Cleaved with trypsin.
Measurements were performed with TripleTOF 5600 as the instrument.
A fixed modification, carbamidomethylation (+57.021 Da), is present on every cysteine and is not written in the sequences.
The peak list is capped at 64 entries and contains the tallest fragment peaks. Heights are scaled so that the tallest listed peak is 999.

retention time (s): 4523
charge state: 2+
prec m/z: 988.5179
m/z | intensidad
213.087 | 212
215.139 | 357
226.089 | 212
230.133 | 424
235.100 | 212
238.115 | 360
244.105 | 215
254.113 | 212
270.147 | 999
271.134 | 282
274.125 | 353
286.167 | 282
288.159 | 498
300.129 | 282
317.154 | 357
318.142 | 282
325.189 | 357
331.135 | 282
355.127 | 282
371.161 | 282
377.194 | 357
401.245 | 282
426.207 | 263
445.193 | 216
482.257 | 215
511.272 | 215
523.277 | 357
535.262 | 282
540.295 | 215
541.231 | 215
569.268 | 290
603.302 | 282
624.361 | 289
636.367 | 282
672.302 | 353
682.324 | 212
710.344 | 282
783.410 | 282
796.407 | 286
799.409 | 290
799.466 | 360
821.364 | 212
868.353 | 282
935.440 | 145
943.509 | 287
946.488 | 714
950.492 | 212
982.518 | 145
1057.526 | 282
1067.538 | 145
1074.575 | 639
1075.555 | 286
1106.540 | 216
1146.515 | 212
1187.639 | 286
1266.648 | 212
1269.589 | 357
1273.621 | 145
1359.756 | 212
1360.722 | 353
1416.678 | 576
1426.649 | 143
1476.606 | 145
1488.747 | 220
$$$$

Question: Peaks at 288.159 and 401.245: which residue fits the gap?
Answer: Gap 113.086: leucine or isoleucine (L/I), residue mass 113.084.

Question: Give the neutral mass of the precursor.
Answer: 1975.021 Da; that is (m/z − 1.00728) times 2.

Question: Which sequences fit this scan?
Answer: SSILSETALQFYITQFK
Confidence in the match: near certain

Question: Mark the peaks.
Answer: 270.15 (b3-H2O) | 946.49 (y7) | 1074.58 (y8) | 288.16 (b3) | 1187.64 (y9) | 401.25 (b4) | 636.37 (y5) | 1057.53 (y8-NH3) | 1488.75 (y12) | 1359.76 (y11)

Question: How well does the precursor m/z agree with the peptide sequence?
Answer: Taking 988.5224 as the calculated m/z, the error equals -4.6 ppm.

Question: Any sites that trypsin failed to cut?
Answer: Zero missed sites.

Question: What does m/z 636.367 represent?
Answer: m/z: 636.367 | Ion: y5 | Description: the last 5 residues (ITQFK), charge 1+